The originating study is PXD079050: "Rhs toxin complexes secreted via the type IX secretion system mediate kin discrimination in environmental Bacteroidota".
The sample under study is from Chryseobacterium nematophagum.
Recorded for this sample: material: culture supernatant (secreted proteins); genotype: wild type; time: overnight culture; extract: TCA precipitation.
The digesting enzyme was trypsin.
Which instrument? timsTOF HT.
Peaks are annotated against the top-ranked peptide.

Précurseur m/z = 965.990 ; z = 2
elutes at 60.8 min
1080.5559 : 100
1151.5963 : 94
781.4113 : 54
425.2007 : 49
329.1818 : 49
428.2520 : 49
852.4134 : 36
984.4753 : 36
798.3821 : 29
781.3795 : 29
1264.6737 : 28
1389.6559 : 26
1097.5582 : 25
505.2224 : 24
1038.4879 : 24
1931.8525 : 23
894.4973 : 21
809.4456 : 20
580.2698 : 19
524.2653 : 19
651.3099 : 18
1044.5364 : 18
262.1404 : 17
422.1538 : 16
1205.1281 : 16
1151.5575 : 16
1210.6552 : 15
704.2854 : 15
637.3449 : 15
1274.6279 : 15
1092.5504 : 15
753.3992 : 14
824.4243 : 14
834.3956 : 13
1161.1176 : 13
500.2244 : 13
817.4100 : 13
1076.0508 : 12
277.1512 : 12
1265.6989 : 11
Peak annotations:
b2: 277.1512
int(NIIS): 428.2520
y5: 580.2698
y6: 651.3099
b6-NH3: 704.2854
y7: 798.3821
b7: 834.3956
y9: 984.4753
y10: 1097.5582
y11: 1210.6552
Putative peptide: YLSENNIISVFAGDFNK [90%]
Elemental formula: C88H131N21O28
Calculated monoisotopic mass: 1929.9472 Da
Matched intensity: 22%
Bonds covered: 7 of 16